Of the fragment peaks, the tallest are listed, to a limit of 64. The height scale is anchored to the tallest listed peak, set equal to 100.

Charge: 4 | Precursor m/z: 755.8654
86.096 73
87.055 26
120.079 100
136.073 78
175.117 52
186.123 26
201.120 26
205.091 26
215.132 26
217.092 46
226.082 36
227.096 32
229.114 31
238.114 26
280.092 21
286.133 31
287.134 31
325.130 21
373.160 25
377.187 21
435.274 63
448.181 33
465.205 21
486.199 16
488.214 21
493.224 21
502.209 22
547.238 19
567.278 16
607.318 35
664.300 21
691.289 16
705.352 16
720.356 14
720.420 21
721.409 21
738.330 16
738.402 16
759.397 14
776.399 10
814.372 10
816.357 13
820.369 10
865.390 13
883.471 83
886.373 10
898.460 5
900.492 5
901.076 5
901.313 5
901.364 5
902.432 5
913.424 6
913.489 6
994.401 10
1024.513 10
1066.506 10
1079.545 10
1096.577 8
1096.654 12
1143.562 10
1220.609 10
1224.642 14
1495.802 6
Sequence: FC[Carbamidomethyl]APAFGENLSTTGLTEQNVYIGDIFR (confidence 90%)
Precursor mass error: -2.0 ppm; Intensity explained: 44%; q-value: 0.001; Observed mass: 3019.432 Da
Peak annotations: 175.117 is y1, 435.274 is y3, 607.318 is y5, 720.420 is y6, 883.471 is y7, 1096.577 is y9, 1224.642 is y10, 547.238 is b5, 994.401 is b9, 1079.545 is y9-17, 377.187 is internal NVY, 448.181 is internal FGEN, 86.096 is imm. L/I, 87.055 is imm. N, 120.079 is imm. F, 136.073 is imm. Y

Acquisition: Digestion protease: trypsin.